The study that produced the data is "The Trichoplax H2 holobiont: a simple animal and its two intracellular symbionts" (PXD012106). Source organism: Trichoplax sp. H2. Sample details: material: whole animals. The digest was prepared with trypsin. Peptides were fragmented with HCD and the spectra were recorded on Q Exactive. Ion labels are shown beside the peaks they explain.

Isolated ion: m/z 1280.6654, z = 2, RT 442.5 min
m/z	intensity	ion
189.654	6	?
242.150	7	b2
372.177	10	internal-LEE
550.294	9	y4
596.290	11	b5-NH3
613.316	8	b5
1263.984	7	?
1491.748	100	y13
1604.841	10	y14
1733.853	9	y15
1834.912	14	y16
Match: QLLEELTELPVMVELASDFLDR
Certainty: highly likely
Theoretical neutral mass: 2559.3142 Da
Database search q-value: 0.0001
Neutral mass: 2559.316 Da